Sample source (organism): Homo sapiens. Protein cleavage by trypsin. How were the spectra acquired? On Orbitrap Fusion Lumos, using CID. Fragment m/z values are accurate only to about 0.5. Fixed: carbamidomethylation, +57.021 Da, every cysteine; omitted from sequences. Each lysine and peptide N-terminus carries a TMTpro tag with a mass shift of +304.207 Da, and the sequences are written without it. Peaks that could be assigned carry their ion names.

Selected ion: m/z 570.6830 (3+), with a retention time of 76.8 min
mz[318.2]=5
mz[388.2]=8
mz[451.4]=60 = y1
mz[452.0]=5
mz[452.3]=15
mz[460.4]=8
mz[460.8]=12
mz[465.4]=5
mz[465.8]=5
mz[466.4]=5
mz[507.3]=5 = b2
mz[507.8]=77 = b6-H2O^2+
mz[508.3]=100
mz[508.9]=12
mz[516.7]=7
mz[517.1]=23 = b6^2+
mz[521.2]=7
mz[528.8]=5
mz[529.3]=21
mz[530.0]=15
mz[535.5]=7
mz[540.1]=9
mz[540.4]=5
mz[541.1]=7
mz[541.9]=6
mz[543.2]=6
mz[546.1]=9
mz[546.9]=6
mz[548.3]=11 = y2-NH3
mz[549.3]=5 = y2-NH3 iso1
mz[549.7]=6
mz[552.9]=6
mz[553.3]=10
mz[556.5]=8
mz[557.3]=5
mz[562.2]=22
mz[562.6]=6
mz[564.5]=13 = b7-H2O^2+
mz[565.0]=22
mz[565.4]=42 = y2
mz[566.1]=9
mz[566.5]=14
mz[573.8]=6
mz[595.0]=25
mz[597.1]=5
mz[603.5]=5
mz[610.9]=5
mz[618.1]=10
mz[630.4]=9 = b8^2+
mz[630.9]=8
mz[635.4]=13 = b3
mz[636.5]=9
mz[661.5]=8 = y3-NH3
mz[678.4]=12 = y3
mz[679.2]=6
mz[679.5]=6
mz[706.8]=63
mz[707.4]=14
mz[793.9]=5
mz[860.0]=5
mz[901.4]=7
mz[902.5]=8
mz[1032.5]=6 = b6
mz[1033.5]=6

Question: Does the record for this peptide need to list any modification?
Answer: No, none.

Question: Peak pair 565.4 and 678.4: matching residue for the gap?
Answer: The match is leucine or isoleucine (L/I): gap 113.0, residue mass 113.1.

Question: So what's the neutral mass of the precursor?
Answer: It comes to 1709.027 Da, via (m/z − 1.00728) × 3.

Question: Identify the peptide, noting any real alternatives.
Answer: MAQRQLLNK
Estimated confidence: high
Runners-up: none

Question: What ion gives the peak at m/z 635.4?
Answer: That's b3 at m/z 635.4, in other words the first 3 residues (MAQ), charge 1+.